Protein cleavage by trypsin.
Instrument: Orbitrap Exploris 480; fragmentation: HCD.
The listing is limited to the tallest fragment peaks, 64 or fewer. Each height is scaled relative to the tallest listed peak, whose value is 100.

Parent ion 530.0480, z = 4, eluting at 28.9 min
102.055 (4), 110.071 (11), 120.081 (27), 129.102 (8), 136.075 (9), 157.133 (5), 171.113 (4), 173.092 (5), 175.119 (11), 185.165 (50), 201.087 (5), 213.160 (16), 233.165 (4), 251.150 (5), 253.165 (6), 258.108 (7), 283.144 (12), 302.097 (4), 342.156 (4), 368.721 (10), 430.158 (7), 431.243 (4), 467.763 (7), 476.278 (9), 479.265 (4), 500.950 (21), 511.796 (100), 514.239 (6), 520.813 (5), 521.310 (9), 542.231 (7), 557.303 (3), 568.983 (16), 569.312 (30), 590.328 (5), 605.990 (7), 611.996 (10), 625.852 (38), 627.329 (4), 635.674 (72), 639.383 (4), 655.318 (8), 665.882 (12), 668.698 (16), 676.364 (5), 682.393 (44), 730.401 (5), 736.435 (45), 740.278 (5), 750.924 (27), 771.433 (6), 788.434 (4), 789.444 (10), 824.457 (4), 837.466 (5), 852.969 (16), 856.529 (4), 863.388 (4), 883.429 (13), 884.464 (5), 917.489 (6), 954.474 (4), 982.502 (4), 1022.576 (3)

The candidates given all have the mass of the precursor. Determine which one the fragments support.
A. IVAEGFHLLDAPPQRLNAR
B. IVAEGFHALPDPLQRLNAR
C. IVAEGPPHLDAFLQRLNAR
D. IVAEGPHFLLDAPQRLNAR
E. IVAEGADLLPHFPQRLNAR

IVAEGFHLLDAPPQRLNAR, choice A.

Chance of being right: 0.99
Ions assigned:
immonium E 102.06
immonium H 110.07
immonium F 120.08
int. VA 171.11
int. AE-CO 173.09
y1 175.12
a2 185.17
int. AE 201.09
b2 213.16
int. HL 251.15
int. AEG 258.11
int. GFH 342.16
y8-NH3^2+ 467.76
y8^2+ 476.28
int. HLLD 479.27
y13^3+ 500.95
y9^2+ 511.80
y15^3+ 568.98
y10^2+ 569.31
y16^3+ 612.00
y11^2+ 625.85
y17^3+ 635.67
y18^3+ 668.70
y12^2+ 682.39
y13^2+ 750.92
y14^2+ 824.46
y7-NH3 837.47
y15^2+ 852.97
y16^2+ 917.49
y9 1022.58